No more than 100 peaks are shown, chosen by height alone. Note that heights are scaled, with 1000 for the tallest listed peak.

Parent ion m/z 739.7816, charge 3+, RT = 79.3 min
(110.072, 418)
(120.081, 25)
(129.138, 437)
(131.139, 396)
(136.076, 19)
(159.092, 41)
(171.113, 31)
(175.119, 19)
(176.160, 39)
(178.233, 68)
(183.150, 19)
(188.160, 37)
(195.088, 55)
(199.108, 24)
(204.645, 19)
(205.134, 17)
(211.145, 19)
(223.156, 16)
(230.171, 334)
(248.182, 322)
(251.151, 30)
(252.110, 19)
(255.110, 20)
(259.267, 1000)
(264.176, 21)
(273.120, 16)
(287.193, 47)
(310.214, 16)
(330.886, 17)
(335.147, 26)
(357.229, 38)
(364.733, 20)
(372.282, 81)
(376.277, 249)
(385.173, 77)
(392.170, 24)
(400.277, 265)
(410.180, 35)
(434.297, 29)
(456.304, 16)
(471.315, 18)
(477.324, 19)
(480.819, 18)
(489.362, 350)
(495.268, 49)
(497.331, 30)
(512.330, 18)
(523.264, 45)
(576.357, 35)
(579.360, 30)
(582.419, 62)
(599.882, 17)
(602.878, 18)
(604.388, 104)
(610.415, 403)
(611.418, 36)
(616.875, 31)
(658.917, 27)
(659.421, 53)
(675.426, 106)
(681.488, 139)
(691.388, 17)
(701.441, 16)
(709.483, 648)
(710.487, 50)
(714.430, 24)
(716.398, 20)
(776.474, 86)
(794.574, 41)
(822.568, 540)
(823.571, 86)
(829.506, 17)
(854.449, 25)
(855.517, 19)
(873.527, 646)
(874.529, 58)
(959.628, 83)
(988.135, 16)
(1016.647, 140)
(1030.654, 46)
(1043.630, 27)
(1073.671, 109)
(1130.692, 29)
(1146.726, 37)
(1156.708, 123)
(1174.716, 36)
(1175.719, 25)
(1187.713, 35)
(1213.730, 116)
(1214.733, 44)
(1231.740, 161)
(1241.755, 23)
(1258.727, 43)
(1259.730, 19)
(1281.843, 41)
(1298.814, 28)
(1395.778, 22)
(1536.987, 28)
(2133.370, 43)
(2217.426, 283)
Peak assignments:
  376.277 y1 +K[+229.1629]
  489.362 y2 +I
  604.388 y3 +D
  675.426 y4 +A
  776.474 y5 +T
  873.527 y6 +P
  1043.630 y8 +GI
  1258.727 y11 +GGT
  1395.778 y12 +H
  287.193 b1 +[+229.1629]-G
  400.277 b2 +L
  497.331 b3 +P
  610.415 b4 +L
  709.483 b5 +V
  822.568 b6 +L
  959.628 b7 +H
  1016.647 b8 +G
  1073.671 b9 +G
  1174.716 b10 +T
  1231.740 b11 +G
  855.517 y6-H2O
  471.315 b7-H2O²⁺
  1156.708 b10-H2O
  1213.730 b11-H2O
  372.282 a2
  582.419 a4
  681.488 a5
  794.574 a6
  1146.726 a10
  171.113 int(GI)
  183.150 int(LP-CO)
  195.088 int(HG)
  199.108 int(PT)
  211.145 int(LP)
  223.156 int(LH-CO)
  251.151 int(LH)
  252.110 int(HGG)
  273.120 int(GGTG)
  310.214 int(PLV)
  385.173 int(PTAD)
  110.072 H immonium
  230.171 tag ion
  129.138 reporter
  131.139 reporter
  611.418 b4 isotope
  710.487 b5 isotope
  823.571 b6 isotope
  874.529 y6 isotope
  1175.719 b10 isotope
  1214.733 b11-H2O isotope
  1259.730 y11 isotope
Peptide: [+229.1629]-GLPLVLHGGTGIPTADIK[+229.1629] - 0.99
Modifications: a TMT 6/10/11-plex tag on the N-terminus and a TMT 6/10/11-plex tag on K18
Theoretical neutral mass: 2216.3298 Da
Mass error: -3.1 ppm
Intensity explained: 71%
Termini: one end was not made by the enzyme

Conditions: The sample derives from Bacillus subtilis PY79. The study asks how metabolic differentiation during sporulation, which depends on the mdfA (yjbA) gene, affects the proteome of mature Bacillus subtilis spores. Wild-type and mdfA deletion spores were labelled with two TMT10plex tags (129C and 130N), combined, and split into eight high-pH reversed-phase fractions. Experimental condition: strain: PY79; material: mature spores; extract: high pH reversed-phase peptide fraction; fraction: 7. Protease: trypsin. The measurements were made on Orbitrap Fusion.